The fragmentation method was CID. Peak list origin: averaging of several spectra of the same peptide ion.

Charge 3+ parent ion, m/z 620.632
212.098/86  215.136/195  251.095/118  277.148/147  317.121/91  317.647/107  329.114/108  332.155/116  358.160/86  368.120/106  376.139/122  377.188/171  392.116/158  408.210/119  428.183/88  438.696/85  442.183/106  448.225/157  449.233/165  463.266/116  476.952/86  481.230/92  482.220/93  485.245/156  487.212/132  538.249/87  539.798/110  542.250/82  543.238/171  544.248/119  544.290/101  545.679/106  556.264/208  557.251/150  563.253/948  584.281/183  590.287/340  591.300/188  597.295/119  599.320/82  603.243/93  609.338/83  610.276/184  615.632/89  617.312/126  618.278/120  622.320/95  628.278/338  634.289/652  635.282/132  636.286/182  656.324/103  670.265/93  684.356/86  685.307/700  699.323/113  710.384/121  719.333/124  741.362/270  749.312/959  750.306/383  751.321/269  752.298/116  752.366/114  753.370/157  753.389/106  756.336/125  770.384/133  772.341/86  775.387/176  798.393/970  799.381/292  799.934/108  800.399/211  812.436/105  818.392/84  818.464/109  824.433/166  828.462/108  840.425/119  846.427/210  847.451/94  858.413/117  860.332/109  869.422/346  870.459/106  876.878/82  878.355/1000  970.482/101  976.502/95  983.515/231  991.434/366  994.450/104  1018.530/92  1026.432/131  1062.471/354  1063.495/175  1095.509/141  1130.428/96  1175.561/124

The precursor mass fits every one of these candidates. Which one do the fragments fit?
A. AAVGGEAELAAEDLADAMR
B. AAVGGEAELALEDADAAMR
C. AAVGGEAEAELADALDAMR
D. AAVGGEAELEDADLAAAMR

Answer: B, AAVGGEAELALEDADAAMR. Ion types: b and y; matched: 10 for A, 14 for B, 6 for C and 9 for D.

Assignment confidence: 99%
Peak identities: 317.647 (y6++) | 358.160 (int. LED) | 377.188 (y3) | 448.225 (y4) | 487.212 (y9-H2O++) | 538.249 (b7-H2O) | 556.264 (b7) | 563.253 (y5) | 634.289 (y6) | 635.282 (y6 isotope) | 685.307 (b8) | 749.312 (y7) | 750.306 (y7 isotope) | 751.321 (y7 2nd isotope) | 770.384 (a9) | 772.341 (y15-H2O++) | 798.393 (b9) | 860.332 (y8-H2O) | 869.422 (b10) | 878.355 (y8) | 991.434 (y9) | 1062.471 (y10) | 1175.561 (y11)